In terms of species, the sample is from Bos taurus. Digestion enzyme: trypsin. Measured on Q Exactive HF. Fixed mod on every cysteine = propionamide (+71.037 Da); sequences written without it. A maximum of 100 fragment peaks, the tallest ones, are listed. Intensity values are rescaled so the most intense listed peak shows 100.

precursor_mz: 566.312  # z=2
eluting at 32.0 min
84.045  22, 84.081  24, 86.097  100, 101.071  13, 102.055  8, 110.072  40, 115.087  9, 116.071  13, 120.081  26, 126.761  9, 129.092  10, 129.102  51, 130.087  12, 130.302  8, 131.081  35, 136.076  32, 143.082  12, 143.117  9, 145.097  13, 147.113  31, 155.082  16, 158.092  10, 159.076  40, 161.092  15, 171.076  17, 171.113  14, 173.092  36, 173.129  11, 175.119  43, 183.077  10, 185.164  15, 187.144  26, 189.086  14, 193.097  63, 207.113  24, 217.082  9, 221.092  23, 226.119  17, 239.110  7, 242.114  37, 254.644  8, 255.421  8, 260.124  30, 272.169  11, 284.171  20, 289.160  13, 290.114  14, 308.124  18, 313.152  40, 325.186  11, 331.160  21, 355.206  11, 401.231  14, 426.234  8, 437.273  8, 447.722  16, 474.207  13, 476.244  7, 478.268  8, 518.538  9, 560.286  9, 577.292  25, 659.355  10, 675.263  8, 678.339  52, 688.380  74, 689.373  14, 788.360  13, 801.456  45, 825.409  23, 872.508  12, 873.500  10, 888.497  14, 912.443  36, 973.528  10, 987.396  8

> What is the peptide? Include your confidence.
1. SATALGYLAHK	99%

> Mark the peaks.
147.113 is y1, 284.171 is y2, 355.206 is y3, 688.380 is y6, 801.456 is y7, 401.231 is y7(2+), 872.508 is y8, 973.528 is y9, 159.076 is b2, 260.124 is b3, 331.160 is b4, 129.102 is y1-18, 130.087 is y1-17, 478.268 is y9-18(2+), 242.114 is b3-18, 313.152 is b4-18, 426.234 is b5-18, 131.081 is a2, 84.081 is Imm-K-17, 86.097 is Imm-L/I, 110.072 is Imm-H, 136.076 is Imm-Y

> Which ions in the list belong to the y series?
y1, y2, y3, y6, y7, y8 and y9.